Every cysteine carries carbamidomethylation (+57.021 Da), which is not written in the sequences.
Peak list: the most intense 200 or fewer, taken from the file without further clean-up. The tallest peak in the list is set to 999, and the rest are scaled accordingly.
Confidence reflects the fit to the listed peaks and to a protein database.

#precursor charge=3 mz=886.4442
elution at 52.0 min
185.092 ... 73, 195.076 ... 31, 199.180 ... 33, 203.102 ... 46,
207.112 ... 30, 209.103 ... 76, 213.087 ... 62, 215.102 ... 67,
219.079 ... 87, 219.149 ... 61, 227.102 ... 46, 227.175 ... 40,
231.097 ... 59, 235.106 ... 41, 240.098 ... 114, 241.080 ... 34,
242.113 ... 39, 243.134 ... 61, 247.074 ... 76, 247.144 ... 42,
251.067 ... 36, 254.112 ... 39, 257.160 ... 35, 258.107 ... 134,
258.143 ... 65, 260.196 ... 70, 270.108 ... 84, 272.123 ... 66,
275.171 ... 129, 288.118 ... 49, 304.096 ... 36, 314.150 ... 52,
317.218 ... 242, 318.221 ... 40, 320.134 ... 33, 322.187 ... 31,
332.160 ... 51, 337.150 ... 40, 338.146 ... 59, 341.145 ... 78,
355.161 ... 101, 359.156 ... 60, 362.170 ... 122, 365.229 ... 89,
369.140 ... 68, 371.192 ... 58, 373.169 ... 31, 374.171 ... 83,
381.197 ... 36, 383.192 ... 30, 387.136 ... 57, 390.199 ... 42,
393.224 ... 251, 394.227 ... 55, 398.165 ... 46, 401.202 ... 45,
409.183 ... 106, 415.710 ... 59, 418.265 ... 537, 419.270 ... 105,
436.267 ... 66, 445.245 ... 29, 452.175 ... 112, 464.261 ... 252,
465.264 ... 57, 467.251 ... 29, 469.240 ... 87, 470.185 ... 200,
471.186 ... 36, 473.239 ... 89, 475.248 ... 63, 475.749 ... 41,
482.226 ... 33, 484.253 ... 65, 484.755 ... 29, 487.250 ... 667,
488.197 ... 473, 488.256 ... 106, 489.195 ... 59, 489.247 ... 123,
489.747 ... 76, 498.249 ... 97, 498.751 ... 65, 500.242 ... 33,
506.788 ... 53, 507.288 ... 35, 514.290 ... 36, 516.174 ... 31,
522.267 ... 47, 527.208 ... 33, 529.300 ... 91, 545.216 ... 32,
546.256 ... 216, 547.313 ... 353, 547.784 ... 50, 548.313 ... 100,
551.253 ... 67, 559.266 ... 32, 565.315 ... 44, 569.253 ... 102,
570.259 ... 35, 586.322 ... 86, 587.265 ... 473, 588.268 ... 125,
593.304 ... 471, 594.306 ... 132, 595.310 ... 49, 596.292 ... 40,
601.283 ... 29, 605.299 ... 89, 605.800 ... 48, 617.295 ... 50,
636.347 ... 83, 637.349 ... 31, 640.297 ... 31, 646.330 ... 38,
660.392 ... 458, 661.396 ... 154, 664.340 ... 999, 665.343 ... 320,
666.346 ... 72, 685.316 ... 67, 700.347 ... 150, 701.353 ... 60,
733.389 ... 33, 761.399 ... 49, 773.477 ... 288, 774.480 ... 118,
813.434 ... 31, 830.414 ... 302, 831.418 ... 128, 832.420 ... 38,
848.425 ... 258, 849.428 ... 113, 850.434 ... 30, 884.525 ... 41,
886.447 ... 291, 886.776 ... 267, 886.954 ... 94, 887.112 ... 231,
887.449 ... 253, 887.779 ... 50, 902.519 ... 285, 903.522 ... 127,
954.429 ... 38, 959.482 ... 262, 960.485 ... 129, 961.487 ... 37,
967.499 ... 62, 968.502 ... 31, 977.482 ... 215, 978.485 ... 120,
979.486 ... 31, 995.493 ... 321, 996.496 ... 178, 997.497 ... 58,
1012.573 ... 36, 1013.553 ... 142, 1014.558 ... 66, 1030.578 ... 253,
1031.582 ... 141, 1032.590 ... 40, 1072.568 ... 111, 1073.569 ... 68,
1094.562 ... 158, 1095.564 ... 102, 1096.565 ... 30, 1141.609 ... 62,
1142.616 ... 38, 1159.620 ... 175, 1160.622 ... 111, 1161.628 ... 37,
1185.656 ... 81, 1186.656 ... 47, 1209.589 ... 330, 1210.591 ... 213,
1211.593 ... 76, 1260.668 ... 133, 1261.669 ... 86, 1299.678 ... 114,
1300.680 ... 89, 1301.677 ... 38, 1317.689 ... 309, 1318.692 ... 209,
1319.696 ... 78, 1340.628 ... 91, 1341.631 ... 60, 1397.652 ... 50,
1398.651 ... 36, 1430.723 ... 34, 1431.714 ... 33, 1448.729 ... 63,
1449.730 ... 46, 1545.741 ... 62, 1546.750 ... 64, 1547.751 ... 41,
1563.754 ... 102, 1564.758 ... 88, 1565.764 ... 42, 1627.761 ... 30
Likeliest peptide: AAIHAEAPSFVDMGTEQEILETGIK
Match confidence: very strong, 99%
Could also be: none found
Modifications: none | Monoisotopic mass: 2656.3054 Da | Error: +2.0 ppm | Cleavages seen: 20 of 24 | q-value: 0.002 | Residues the ladder does not order: A1-H4, I24-K25
Explained peaks:
185.092  int(PS)
199.180  int(IL-28)
203.102  int(TE-28)
207.112  int(SF-28)
209.103  int(HA)
213.087  int(TE-18)
215.102  int(VD)
219.079  int(DM-28)
219.149  int(FV-28)
227.175  int(IL)
231.097  int(TE)
235.106  int(SF)
240.098  int(EQ-18)
243.134  int(EI)
247.074  int(DM)
247.144  int(FV)
254.112  int(AEA-18)
258.107  int(EQ)
260.196  y2
270.108  int(GTE-18)
272.123  int(AEA)
288.118  int(GTE)
304.096  int(DMG)
314.150  int(PSF-18)
317.218  y3
318.221  y3 M+1
320.134  int(HAE-18)
322.187  y6-17^2
332.160  int(PSF)
338.146  int(HAE)
341.145  int(TEQ-18)
359.156  int(TEQ)
362.170  int(FVD)
365.229  a4
371.192  int(QEI)
381.197  b8^2
393.224  b4
394.227  b4 M+1
401.202  int(LETG)
409.183  int(HAEA)
415.710  b9-18^2
418.265  y4
419.270  y4 M+1
436.267  a5
464.261  b5
465.264  b5 M+1
488.197  int(TEQE)
489.247  b10-18^2
489.747  b10-18^2 M+1
498.249  b10^2
498.751  b10^2 M+1
506.788  y9-18^2
507.288  y9-18^2 M+1
529.300  y5-18
546.256  int(PSFVD)
547.313  y5
547.784  b11^2
548.313  y5 M+1
593.304  b6
594.306  b6 M+1
595.310  b6 M+2
596.292  b12-18^2
605.299  b12^2
605.800  b12^2 M+1
636.347  a7
637.349  a7 M+1
646.330  b7-18
660.392  y6
661.396  y6 M+1
664.340  b7
665.343  b7 M+1
666.346  b7 M+2
761.399  b8
773.477  y7
774.480  y7 M+1
830.414  b9-18
831.418  b9-18 M+1
832.420  b9-18 M+2
848.425  b9
849.428  b9 M+1
850.434  b9 M+2
886.447  precursor^3
886.776  precursor^3 M+1
887.112  precursor^3 M+2
887.449  precursor^3 M+3
902.519  y8
903.522  y8 M+1
967.499  a10
968.502  a10 M+1
977.482  b10-18
978.485  b10-18 M+1
979.486  b10-18 M+2
995.493  b10
996.496  b10 M+1
997.497  b10 M+2
1012.573  y9-18
1013.553  y9-17
1014.558  y9-17 M+1
1030.578  y9
1031.582  y9 M+1
1032.590  y9 M+2
1094.562  b11
1095.564  b11 M+1
1096.565  b11 M+2
1141.609  y10-18
1142.616  y10-18 M+1
1159.620  y10
1160.622  y10 M+1
1161.628  y10 M+2
1209.589  b12
1210.591  b12 M+1
1211.593  b12 M+2
1260.668  y11
1261.669  y11 M+1
1299.678  y12-18
1300.680  y12-18 M+1
1301.677  y12-18 M+2
1317.689  y12
1318.692  y12 M+1
1319.696  y12 M+2
1340.628  b13
1341.631  b13 M+1
1397.652  b14
1398.651  b14 M+1
1430.723  y13-18
1448.729  y13
1449.730  y13 M+1
1545.741  y14-18
1546.750  y14-18 M+1
1547.751  y14-18 M+2
1563.754  y14
1564.758  y14 M+1
1565.764  y14 M+2

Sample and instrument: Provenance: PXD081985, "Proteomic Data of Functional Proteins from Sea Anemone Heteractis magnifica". Proteins of the sea anemone Heteractis magnifica tentacle and column were profiled by integrating transcriptome and shotgun proteomics to catalogue venom and functional protein families. This deposit holds tissue proteome runs; the tissues were compared descriptively. Peptides were generated by digestion with trypsin. MS/MS on Q Exactive, fragmentation by HCD.